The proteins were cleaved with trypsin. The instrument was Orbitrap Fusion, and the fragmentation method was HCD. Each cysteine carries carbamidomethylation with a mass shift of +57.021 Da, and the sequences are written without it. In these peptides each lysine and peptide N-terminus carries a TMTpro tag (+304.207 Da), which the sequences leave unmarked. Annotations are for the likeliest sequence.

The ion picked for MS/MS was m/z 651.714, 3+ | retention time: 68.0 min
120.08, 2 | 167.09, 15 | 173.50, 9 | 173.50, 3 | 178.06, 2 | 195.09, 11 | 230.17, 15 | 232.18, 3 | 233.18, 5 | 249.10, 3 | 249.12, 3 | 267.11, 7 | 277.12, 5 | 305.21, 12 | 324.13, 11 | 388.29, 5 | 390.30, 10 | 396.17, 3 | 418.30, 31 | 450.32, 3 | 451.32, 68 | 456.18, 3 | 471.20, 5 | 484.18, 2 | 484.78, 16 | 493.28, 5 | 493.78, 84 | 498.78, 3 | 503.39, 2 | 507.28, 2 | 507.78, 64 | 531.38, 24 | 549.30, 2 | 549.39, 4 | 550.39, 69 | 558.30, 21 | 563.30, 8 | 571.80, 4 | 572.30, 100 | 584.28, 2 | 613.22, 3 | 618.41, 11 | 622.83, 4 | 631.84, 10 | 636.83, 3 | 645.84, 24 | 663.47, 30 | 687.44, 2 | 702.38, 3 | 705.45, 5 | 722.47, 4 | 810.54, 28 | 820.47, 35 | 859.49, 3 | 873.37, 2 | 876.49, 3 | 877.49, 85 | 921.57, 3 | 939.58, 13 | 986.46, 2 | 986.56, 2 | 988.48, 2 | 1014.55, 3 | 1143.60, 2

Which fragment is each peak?
451.32 (y1 +K); 550.39 (y2 +V); 663.47 (y3 +I); 810.54 (y4 +F); 939.58 (y5 +E); 418.30 (b1 +L); 531.38 (b2 +I); 618.41 (b3 +S); 705.45 (b4 +S); 820.47 (b5 +D); 877.49 (b6 +G); 1014.55 (b7 +H); 507.78 (b7++); 1143.60 (b8 +E); 572.30 (b8++); 645.84 (b9++ +F); 702.38 (b10++ +I); 921.57 (y5-H2O); 687.44 (b4-H2O); 859.49 (b6-H2O); 498.78 (b7-H2O++); 563.30 (b8-H2O++); 636.83 (b9-H2O++); 390.30 (a1); 503.39 (a2); 986.56 (a7); 167.09 (int GH-CO); 195.09 (int GH); 249.10 (int HE-H2O); 249.12 (int EF-CO); 267.11 (int HE); 277.12 (int EF); 324.13 (int GHE); 471.20 (int GHEF); 120.08 (imm(F)); 305.21 (cleaved tag)

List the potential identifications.
- LISSDGHEFIVK	99%

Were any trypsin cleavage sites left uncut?
No, none.

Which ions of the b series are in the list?
b1, b2, b3, b4, b5, b6, b7, b8, b9 and b10.

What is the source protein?
Elongin-C (Eloc, P83941), residues 21 to 32 (other genes whose proteins hold it: 7).